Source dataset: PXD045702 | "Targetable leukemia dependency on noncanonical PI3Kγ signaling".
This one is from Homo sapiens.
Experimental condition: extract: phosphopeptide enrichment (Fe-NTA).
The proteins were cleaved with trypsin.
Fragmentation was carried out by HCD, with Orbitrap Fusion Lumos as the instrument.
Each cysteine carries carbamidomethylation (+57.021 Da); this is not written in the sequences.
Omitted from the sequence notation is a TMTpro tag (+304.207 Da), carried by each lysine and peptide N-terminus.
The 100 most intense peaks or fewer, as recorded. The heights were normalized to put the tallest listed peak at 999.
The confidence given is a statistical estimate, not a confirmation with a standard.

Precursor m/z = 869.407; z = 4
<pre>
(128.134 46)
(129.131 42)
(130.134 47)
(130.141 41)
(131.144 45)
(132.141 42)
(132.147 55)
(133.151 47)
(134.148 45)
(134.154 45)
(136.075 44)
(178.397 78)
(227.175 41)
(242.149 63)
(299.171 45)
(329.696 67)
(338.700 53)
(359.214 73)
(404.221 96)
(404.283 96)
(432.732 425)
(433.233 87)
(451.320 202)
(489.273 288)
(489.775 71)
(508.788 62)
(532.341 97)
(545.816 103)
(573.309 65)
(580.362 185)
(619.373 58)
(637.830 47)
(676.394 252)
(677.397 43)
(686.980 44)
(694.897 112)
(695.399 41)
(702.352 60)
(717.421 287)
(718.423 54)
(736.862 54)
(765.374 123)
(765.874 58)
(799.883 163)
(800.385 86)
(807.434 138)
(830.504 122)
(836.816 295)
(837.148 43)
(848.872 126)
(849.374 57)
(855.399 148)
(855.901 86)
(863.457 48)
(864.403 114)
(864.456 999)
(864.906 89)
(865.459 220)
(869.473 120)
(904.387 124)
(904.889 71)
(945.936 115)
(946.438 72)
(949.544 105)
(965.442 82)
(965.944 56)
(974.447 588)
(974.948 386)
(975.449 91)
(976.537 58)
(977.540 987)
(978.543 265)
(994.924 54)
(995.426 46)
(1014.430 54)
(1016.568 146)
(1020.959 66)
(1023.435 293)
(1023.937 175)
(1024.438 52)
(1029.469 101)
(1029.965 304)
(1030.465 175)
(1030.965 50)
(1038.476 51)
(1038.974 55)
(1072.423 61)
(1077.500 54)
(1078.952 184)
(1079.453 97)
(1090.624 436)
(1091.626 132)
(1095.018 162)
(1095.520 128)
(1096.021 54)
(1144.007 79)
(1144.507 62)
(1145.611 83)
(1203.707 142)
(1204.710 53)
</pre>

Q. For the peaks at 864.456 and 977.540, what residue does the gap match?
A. The peaks are 113.084 apart, matching leucine or isoleucine (L/I) with residue mass 113.084.

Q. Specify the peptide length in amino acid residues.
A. The peptide has 25 residues.

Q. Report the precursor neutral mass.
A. The m/z less the proton mass (1.00728), all multiplied by 4, is 3473.599 Da.

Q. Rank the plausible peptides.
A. VQSGMGLILQGYES[Phospho]GS[Phospho]EEEGEIHEK
Posterior probability: 99%
Lower-ranked matches: nothing close

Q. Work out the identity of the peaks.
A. 451.32 y1; 580.36 y2; 717.42 y3; 359.21 y3^2; 830.50 y4; 1016.57 y6; 508.79 y6^2; 1145.61 y7; 573.31 y7^2; 637.83 y8^2; 702.35 y9^2; 1072.42 y15^2; 404.28 b1; 532.34 b2; 619.37 b3; 676.39 b4; 807.43 b5; 864.46 b6; 977.54 b7; 1090.62 b8; 1203.71 b9; 736.86 y10-H3PO4^2; 765.37 y11-H3PO4^2; 848.87 y12-H3PO4^2; 994.92 y14-H3PO4^2; 1023.44 y15-H3PO4^2; 1144.01 y17-H3PO4^2; 949.54 a7; 227.18 internal-LI; 242.15 internal-LQ; 299.17 internal-LQG; 136.08 immonium Y; 128.13 reporter; 129.13 reporter; 130.13 reporter; 130.14 reporter; 131.14 reporter; 132.14 reporter; 132.15 reporter; 133.15 reporter; 134.15 reporter; 134.15 reporter; 677.40 b4 isotope; 718.42 y3 isotope; 765.87 y11-H3PO4^2 isotope; 849.37 y12-H3PO4^2 isotope; 865.46 b6 isotope; 978.54 b7 isotope; 995.43 y14-H3PO4^2 isotope; 1023.94 y15-H3PO4^2 isotope; 1024.44 y15-H3PO4^2 2nd isotope; 1091.63 b8 isotope; 1144.51 y17-H3PO4^2 isotope; 1204.71 b9 isotope